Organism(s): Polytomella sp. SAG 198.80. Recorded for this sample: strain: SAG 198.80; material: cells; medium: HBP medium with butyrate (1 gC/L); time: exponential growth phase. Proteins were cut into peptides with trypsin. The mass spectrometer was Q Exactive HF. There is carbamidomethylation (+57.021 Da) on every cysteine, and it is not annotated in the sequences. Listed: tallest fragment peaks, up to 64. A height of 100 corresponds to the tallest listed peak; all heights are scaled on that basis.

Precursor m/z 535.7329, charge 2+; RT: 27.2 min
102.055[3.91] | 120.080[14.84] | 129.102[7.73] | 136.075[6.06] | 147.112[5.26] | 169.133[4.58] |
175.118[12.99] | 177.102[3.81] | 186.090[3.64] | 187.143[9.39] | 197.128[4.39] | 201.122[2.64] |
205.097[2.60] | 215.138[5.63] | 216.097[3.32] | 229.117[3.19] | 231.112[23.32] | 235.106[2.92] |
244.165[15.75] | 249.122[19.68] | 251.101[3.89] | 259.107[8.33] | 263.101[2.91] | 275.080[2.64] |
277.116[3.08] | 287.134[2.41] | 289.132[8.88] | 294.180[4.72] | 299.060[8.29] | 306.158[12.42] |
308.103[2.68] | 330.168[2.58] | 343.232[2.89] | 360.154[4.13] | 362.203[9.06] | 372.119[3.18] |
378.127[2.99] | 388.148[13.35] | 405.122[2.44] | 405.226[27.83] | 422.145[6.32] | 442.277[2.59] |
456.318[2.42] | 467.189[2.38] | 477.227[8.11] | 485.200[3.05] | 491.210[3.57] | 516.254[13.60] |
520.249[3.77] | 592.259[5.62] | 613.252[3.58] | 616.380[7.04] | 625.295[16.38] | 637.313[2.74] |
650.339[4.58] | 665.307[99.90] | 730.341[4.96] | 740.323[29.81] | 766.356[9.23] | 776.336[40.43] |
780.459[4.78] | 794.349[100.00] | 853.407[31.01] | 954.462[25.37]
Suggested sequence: EFEMEVMR
Match confidence: 0.95
Close rivals: none in contention
Formula: C45H71N11O15S2
Theoretical neutral mass: 1069.4573 Da
Precursor error: -5.6 ppm
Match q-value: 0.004
Protein match: Carbamoyl phosphate synthase arginine-specific large chain, chloroplastic (PPAR00522_LOCUS9383, A0A7S0YCQ4)
Stretches of unproven order: E1-F2, M4-E5
Fragment assignments: 175.118 is y1; 306.158 is y2; 405.226 is y3; 665.307 is y5; 794.349 is y6; 277.116 is b2; 289.132 is y2-NH3; 516.254 is y4-H2O; 776.336 is y6-H2O; 259.107 is b2-H2O; 388.148 is b3-H2O; 102.055 is a1; 249.122 is a2; 201.122 is EV-CO internal; 229.117 is EV internal; 360.154 is MEV internal; 120.080 is immonium F